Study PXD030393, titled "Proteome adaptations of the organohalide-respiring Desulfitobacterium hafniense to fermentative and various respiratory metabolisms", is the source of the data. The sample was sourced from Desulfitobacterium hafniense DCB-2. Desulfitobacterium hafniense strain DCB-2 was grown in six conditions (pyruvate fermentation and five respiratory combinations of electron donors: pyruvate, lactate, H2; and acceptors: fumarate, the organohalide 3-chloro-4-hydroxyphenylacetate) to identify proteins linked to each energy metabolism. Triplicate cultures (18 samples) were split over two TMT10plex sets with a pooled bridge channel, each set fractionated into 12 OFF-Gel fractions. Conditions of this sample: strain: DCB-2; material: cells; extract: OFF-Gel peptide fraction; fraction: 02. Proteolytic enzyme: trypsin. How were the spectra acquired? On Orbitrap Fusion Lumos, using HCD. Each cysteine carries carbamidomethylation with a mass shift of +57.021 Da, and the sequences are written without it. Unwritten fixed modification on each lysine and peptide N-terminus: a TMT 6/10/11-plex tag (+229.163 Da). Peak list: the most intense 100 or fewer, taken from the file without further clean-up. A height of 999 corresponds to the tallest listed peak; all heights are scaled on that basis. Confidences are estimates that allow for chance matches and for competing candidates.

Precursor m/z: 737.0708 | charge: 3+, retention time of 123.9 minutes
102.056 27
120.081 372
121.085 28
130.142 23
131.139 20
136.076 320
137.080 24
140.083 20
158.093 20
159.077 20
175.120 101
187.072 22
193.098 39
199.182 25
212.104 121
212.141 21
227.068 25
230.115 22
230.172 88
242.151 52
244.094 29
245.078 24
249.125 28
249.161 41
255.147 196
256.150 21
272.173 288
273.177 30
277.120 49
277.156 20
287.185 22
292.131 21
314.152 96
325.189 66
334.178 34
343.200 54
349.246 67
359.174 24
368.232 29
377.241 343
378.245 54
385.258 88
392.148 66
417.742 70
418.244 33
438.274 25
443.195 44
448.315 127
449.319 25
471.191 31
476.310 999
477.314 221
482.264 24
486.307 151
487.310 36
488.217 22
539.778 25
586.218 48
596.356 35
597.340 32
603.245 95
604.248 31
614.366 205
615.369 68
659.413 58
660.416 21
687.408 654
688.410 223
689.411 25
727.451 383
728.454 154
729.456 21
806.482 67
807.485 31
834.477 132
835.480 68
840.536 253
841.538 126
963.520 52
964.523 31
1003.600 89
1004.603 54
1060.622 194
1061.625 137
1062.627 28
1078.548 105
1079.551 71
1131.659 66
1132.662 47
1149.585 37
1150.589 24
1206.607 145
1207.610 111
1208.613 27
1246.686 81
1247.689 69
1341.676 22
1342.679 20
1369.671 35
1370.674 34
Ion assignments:
175.120,y1 +R
272.173,y2 +P
385.258,y3 +L
486.307,y4 +T
614.366,y5 +Q
727.451,y6 +L
840.536,y7 +I
1003.600,y8 +Y
1060.622,y9 +G
1131.659,y10 +A
1246.686,y11 +D
377.241,b1 +F
476.310,b2 +V
687.408,b4 +PN
834.477,b5 +F
963.520,b6 +E
1078.548,b7 +D
1149.585,b8 +A
1206.607,b9 +G
1369.671,b10 +Y
158.093,y1-17
255.147,y2-17
368.232,y3-17
596.356,y5-18
597.340,y5-17
349.246,a1
448.315,a2
659.413,a4
806.482,a5
1341.676,a10
159.077,int(DA-28)
187.072,int(DA)
212.104,int(PN)
227.068,int(ED-18)
230.115,int(QT)
242.151,int(LQ)
244.094,int(DAG)
245.078,int(ED)
249.125,int(FE-28)
249.161,int(YI-28)
277.120,int(FE)
277.156,int(YI)
292.131,int(AGY)
325.189,int(LQT-18)
334.178,int(GYI)
343.200,int(LQT)
359.174,int(PNF)
392.148,int(FED)
488.217,int(PNFE)
603.245,int(PNFED)
102.056,Imm-E
120.081,Imm-F
136.076,Imm-Y
230.172,tag ion
130.142,tag reporter
131.139,tag reporter
121.085,Imm-F+i
137.080,Imm-Y+i
256.150,y2-17+i
273.177,y2+i
378.245,b1+i
449.319,a2+i
477.314,b2+i
487.310,y4+i
604.248,int(PNFED)+i
615.369,y5+i
660.416,a4+i
688.410,b4+i
689.411,b4+2i
728.454,y6+i
729.456,y6+2i
807.485,a5+i
835.480,b5+i
841.538,y7+i
964.523,b6+i
1004.603,y8+i
1061.625,y9+i
1062.627,y9+2i
1079.551,b7+i
1132.662,y10+i
1150.589,b8+i
1207.610,b9+i
1208.613,b9+2i
1247.689,y11+i
1342.679,a10+i
1370.674,b10+i
Candidate: FVPNFEDAGYILQTLPR
Confidence: 99%
Mods: only the fixed ones
Monoisotopic mass: 2208.1782 Da
Explained intensity: 94%
Cleavages seen: 15 of 16
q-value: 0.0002
From protein: 4Fe-4S ferredoxin-type domain-containing protein (Dhaf_3083, B8G045)
Order not fixed by the main ion series: P3-N4